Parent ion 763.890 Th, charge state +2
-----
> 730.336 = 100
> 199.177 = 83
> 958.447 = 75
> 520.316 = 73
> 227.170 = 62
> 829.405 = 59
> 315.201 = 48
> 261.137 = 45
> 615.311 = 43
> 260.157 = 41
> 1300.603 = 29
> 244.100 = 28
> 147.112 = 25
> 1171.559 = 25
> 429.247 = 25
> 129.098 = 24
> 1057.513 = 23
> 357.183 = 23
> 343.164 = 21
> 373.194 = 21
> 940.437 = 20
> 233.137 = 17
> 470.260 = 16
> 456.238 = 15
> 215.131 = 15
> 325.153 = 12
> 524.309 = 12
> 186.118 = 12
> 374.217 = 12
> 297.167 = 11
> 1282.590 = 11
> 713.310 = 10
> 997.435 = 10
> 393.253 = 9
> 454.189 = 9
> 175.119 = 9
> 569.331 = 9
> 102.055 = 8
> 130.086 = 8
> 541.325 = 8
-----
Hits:
1. ILENVEVN(deam)GENPAK (prob. 99%)
Elemental formula: C65H107N17O25
Bond coverage: 10 of 13
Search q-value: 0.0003
Protein: Peptidyl-prolyl cis-trans isomerase D (PPID, E1BXG9)
Protein positions: 161-174
Organism: Gallus gallus
Precursor neutral mass: 1525.765 Da
Stretches of unproven order: G9-E10, P12-A13
Peaks accounted for: immonium E 102.055, y1-NH3 130.086, y1 147.112, a2 199.177, y3 315.201, y4 429.247, b4 470.260, b5 569.331, y6 615.311, y7-NH3 713.310, y7 730.336, y8 829.405, y9-H2O 940.437, y9 958.447, y10 1057.513, y11 1171.559, y12-H2O 1282.590, y12 1300.603

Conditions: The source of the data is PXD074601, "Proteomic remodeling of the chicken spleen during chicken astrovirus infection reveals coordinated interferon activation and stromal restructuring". Species of origin: Gallus gallus. Recorded for this sample: strain: specific-pathogen-free White Leghorn; material: spleen; time: 4 days post-infection. Digestion enzyme: trypsin. Data acquired on Q Exactive.